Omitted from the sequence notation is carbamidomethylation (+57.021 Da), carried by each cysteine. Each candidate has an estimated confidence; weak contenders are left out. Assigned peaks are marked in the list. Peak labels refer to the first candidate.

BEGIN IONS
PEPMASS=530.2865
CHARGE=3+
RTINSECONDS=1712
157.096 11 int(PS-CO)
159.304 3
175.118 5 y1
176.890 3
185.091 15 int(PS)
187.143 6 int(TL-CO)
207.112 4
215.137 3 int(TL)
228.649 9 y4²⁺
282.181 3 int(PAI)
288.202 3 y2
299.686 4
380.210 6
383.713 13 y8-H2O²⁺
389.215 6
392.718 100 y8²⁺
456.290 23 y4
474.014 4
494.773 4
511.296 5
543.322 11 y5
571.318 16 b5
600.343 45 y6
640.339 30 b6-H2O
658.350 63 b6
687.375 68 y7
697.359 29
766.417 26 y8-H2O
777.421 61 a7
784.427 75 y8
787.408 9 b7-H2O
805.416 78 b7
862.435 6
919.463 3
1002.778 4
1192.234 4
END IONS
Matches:
1) ARTLESFPSGSPAIR (99%)
Elemental formula: C69H113N21O22 | Calculated monoisotopic mass: 1587.8369 Da | Precursor error: +0.5 ppm | Precursor neutral mass: 1587.838 Da | Stretches of unproven order: A1-E5, P12-A13

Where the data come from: Species sampled: Mycolicibacterium smegmatis. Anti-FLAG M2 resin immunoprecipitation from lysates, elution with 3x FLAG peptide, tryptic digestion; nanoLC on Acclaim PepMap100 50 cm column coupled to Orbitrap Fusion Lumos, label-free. Recorded for this sample: material: cells; genotype: wild type (untagged); time: stationary phase (24 h); medium: Middlebrook 7H9 with 0.2% glycerol and 0.05% Tween 80; extract: anti-FLAG immunoprecipitation eluate. Digestion enzyme: trypsin. Instrument: Orbitrap Fusion Lumos (fragmentation by HCD).